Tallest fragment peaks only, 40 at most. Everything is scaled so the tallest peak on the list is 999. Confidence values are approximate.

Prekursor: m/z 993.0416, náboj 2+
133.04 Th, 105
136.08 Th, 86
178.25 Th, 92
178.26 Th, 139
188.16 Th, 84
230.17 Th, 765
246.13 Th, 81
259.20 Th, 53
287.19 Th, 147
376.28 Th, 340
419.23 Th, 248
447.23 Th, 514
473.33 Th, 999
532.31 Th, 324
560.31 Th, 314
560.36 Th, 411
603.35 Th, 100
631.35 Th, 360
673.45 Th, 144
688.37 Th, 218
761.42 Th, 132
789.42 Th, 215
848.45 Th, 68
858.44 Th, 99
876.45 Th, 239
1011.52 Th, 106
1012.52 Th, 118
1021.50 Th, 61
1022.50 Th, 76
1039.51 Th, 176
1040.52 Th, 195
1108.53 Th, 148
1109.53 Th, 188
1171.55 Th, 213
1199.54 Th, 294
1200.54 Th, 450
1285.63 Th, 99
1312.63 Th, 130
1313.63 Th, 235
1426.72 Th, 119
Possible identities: {"(+229.16)-GC(+57.02)LAGTSYC(+57.02)IISPK(+229.16)": "99%"}
Modifications: a TMT 6/10/11-plex tag on the N-terminus, carbamidomethylation on C2, carbamidomethylation on C9 and a TMT 6/10/11-plex tag on K14; Chemical formula: C81[13C]8H147N19[15N]2O25S2; Monoisotopic mass: 1984.0528 Da; Share of listed intensity explained: 82%; Bond coverage: 13 of 13; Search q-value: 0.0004; Neutral mass: 1984.069 Da
Fragment ions: 376.28 y1; 473.33 y2; 560.36 y3; 673.45 y4; 287.19 b1; 447.23 b2; 560.31 b3; 631.35 b4; 688.37 b5; 789.42 b6; 876.45 b7; 1039.51 b8; 1199.54 b9; 1312.63 b10; 761.42 y12-NH3++; 858.44 b7-H2O; 1021.50 b8-H2O; 259.20 a1; 419.23 a2; 532.31 a3; 603.35 a4; 848.45 a7; 1011.52 a8; 1171.55 a9; 133.04 imm. C(cam); 136.08 imm. Y; 230.17 whole tag; 1012.52 a8 isotope; 1022.50 b8-H2O isotope; 1040.52 b8 isotope

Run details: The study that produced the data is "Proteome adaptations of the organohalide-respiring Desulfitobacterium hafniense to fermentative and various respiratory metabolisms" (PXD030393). This one is from Desulfitobacterium hafniense DCB-2. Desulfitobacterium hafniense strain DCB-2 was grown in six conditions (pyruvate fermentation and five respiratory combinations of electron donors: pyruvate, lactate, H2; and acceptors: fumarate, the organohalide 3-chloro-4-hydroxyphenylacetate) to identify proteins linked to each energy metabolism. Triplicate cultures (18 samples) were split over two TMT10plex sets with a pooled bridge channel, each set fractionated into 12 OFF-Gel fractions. Sample conditions: strain: DCB-2; material: cells; extract: OFF-Gel peptide fraction; fraction: 12. Cleaved with trypsin. Fragmentation by HCD; spectra measured on Orbitrap Fusion Lumos.